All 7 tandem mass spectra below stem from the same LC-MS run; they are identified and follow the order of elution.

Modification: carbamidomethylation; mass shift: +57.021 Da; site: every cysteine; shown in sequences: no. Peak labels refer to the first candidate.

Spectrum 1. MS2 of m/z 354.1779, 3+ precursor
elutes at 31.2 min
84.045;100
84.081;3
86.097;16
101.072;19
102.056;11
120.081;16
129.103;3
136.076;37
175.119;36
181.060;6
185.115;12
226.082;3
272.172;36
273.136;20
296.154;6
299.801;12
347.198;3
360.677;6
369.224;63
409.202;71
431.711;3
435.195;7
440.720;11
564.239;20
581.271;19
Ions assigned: 84.045 immonium E-H2O | 101.072 immonium Q | 102.056 immonium E | 136.076 immonium Y | 175.119 y1 | 185.115 y3^2 | 272.172 y2 | 369.224 y3 | 435.195 b3 | 440.720 y7-NH3^2 | 564.239 b4
Top candidate: YRDEQPPR (confidence 0.98)
PTMs: none; Precursor error: +2.0 ppm; Order taken from the database: Y1-D3

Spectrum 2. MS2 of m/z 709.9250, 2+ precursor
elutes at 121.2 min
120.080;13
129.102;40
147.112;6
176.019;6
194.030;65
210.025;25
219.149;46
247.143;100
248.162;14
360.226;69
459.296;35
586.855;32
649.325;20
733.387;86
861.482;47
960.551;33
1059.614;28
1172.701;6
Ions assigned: 120.080 immonium F | 129.102 y1-H2O | 147.112 y1 | 219.149 a2 | 247.143 b2 | 248.162 y2 | 360.226 b3 | 459.296 b4 | 586.855 y11^2 | 733.387 y7 | 861.482 y8 | 960.551 y9 | 1059.614 y10 | 1172.701 y11
Top candidate: VFIVVKPGMTVTK (confidence 0.99)
PTMs: none; Precursor error: -0.9 ppm; Order taken from the database: V1-F2, P7-V11

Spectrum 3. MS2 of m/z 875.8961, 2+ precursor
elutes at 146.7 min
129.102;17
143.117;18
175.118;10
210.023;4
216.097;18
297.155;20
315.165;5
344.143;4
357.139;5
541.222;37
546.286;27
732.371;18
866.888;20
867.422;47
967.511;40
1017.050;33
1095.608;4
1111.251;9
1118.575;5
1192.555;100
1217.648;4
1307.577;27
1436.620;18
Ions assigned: 129.102 y1-H2O | 216.097 b2 | 297.155 b3-H2O | 315.165 b3 | 344.143 int(VED) | 541.222 b5-H2O | 546.286 y5 | 732.371 y6 | 866.888 p-H2O^2 | 1192.555 y10 | 1307.577 y11 | 1436.620 y12
Top candidate: QSVEDPDTFWAEQAK (confidence 0.90)
PTMs: none; Precursor error: -4.0 ppm; Order taken from the database: Q1-S2, P6-F9, A11-K15

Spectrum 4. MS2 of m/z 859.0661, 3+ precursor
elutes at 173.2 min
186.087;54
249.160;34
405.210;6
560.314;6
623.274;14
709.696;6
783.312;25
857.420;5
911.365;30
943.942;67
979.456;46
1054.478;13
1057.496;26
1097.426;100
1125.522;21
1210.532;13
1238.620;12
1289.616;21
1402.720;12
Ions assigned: 186.087 b2 | 857.420 b9 | 943.942 y16^2 | 979.456 y17^2 | 1054.478 y9 | 1057.496 y19^2 | 1125.522 y10 | 1238.620 y11
Top candidate: GQFEGVAPAYWMLASHSCTVHAR (confidence 0.90)
PTMs: only the fixed ones; Precursor error: -5.1 ppm; Order taken from the database: G1-Q2, F3-E4, G5-V6, P8-A9, Y10-M12, S15-R23

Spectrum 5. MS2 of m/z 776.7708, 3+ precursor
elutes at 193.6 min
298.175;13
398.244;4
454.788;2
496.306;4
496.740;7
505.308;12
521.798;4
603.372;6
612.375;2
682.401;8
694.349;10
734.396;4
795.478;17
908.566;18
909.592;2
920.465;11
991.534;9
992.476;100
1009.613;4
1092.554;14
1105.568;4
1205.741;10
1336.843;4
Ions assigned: 298.175 int(LPS) | 398.244 b3 | 454.788 b8^2 | 496.306 b9-H2O^2 | 496.740 y9^2 | 505.308 b9^2 | 603.372 b11-H2O^2 | 612.375 b11^2 | 682.401 b6 | 694.349 y6 | 795.478 b7 | 908.566 b8 | 992.476 y9 | 1009.613 b9 | 1105.568 y10 | 1205.741 b11-H2O | 1336.843 b12
Top candidate: RLQVGQILTLTLPSNPTTGYR (confidence 0.90)
PTMs: none; Precursor error: -2.4 ppm; Order taken from the database: R1-Q3, V4-Q6, L10-T11, P13-N15, P16-R21

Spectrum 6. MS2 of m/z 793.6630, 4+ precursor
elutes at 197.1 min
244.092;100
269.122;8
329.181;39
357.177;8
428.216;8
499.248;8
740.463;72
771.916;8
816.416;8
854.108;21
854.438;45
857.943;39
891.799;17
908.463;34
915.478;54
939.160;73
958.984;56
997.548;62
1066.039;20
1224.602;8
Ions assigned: 244.092 b3 | 329.181 a4 | 357.177 b4 | 428.216 b5 | 499.248 b6 | 740.463 y6 | 771.916 y13^2 | 816.416 y22^3 | 854.108 y23^3 | 854.438 y23^3 M+1 | 857.943 y15^2 | 891.799 y24^3 | 908.463 y16^2 | 915.478 y25^3 | 939.160 y26^3 | 958.984 y17^2 | 1066.039 y19^2
Top candidate: AGDIAALIGMKDVTTGDTLCNADKPIILER (confidence 0.90)
PTMs: only the fixed ones; Precursor error: -2.7 ppm; Order taken from the database: A1-D3, G9-K11, D12-V13, G16-D17, T18-K24, P25-R30

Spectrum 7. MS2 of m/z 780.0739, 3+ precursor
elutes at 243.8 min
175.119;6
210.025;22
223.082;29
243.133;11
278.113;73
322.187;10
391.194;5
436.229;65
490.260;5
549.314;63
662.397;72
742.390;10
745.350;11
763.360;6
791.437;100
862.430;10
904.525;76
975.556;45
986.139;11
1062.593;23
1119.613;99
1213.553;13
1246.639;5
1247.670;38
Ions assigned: 175.119 y1 | 243.133 int(LE) | 278.113 b2 | 322.187 y2 | 391.194 b3 | 436.229 y3 | 549.314 y4 | 662.397 y5 | 745.350 b7-H2O | 763.360 b7 | 791.437 y6 | 862.430 b8 | 904.525 y7 | 975.556 y8 | 1062.593 y9 | 1119.613 y10 | 1247.670 y11
Top candidate: YNLEGSVVASAQGSALELINFR (confidence 0.99)
PTMs: none; Precursor error: +1.5 ppm; Order taken from the database: Y1-N2, E4-V7, A9-A11

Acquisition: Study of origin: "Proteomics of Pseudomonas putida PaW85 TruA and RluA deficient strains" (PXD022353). The sample derives from Pseudomonas putida KT2440. Experimental condition: strain: PaW85 (KT2440 isogenic); material: whole cells; genotype: rluA deletion; medium: M9 glucose + casamino acids; time: mid-log phase. Proteins were digested with trypsin. The instrument in this experiment was LTQ Orbitrap XL.